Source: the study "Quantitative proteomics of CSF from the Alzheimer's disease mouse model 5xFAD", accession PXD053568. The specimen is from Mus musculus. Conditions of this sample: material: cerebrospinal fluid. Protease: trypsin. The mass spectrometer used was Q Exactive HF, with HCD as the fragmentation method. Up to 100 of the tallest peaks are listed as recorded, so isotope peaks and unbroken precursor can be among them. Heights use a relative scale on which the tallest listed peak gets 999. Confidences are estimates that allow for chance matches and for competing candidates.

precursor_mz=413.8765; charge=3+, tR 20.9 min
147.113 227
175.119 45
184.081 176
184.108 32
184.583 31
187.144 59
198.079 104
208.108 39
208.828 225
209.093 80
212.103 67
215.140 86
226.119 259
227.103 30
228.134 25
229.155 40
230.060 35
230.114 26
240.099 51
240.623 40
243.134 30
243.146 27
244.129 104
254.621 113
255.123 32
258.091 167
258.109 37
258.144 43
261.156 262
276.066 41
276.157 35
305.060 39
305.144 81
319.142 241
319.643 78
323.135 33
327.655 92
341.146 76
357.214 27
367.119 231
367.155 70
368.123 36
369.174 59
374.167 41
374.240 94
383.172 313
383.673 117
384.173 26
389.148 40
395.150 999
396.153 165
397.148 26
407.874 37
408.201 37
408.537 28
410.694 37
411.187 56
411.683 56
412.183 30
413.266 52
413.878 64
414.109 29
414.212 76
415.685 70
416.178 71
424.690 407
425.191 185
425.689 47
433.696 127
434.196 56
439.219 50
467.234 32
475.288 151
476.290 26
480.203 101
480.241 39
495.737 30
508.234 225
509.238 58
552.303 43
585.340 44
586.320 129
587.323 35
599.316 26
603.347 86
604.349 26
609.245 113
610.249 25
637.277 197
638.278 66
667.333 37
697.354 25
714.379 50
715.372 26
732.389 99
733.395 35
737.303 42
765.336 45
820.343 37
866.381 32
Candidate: none found